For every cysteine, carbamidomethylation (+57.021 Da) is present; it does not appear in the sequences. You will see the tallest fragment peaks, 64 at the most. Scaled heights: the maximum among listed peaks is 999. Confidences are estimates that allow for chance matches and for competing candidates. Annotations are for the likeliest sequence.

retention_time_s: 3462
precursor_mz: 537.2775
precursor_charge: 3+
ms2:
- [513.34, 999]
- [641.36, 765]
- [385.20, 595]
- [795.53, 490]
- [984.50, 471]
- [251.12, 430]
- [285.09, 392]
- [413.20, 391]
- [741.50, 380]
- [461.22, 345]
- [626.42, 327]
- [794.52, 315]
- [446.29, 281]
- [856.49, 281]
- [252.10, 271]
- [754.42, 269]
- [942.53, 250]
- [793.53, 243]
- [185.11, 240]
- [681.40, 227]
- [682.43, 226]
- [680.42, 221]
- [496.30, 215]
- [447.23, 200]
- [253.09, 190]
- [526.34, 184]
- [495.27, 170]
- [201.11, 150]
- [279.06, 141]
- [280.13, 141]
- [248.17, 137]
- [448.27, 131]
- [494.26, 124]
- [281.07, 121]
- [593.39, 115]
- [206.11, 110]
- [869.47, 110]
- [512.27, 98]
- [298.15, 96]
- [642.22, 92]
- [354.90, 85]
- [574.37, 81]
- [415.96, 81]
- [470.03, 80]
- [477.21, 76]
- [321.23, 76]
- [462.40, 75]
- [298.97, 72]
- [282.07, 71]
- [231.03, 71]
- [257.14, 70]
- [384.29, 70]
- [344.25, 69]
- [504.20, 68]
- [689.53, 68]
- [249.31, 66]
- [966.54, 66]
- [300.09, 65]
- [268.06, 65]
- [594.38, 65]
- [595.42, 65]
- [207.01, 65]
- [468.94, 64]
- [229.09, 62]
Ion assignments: 185.11 y1; 285.09 b2; 298.15 y2; 321.23 b5(2+); 385.20 y3 or a3; 413.20 b3; 496.30 y4-17; 513.34 y4; 526.34 b4; 626.42 y5; 641.36 b5; 642.22 b5 M+1; 741.50 y6; 754.42 b6; 856.49 y7; 869.47 b7; 966.54 b8-18; 984.50 b8
Ranked matches:
1) FHQLDIDDLQSIR(+10) 0.99
Molecular formula: C64[13C]6H110N16[15N]4O23 | Precursor error: -1.8 ppm | Intensity explained: 47% | Bond coverage: 10 of 12 | Neutral mass: 1608.811 Da

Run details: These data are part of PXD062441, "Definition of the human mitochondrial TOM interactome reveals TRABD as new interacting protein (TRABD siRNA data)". Biological source: Homo sapiens. Conditions of this sample: strain: HEK293 Flp-In T-REx; material: whole cell lysate; medium: SILAC DMEM high glucose with 10% dialyzed FBS; time: 72 h after siRNA transfection; silac mix: TRABD siRNA versus non-targeting siRNA. Cleavage enzyme: trypsin. The measurements used Orbitrap Ascend as the mass spectrometer and HCD for fragmentation. Low-resolution MS/MS; allow 0.5 m/z on fragment masses.